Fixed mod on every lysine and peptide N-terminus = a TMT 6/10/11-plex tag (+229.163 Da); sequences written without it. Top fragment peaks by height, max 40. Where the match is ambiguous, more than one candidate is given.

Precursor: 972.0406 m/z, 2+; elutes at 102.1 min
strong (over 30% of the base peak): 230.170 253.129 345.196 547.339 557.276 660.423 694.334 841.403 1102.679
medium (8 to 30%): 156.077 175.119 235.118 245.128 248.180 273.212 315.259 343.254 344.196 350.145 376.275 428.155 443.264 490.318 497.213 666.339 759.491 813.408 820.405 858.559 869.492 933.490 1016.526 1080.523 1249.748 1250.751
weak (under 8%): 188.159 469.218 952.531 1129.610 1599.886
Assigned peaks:
y1 376.275
y2 490.318
y3 547.339
y4 660.423
y5 759.491
y6 858.559
y8 1102.679
y9 1249.748
b1 345.196
b3 557.276
b4 694.334
b5 841.403
a4 666.339
a5 813.408
int(FP) 245.128
int(PFV) 344.196
int(PDH) 350.145
int(PFVV) 443.264
int(PDHF) 497.213
cleaved tag 230.170
y9 13C 1250.751
Leading candidate: DPDHFPFVVLGNK (prob. 99%)
Calculated mass: 1942.0718 Da | Matched intensity: 75% | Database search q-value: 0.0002 | Protein: Ras-related protein Rab7 (Rab7, O76742) | Measured neutral mass: 1942.067 Da

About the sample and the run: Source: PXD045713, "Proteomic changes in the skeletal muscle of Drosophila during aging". The sample was prepared from Drosophila melanogaster. Sample conditions: run type: fraction series; strain: w1118; material: thorax (skeletal muscle), male; mixed conditions: age 1 week and 8 weeks; fraction: 1. Enzymatic digestion was performed using trypsin. Spectra were acquired by HCD fragmentation; the instrument was Orbitrap Fusion.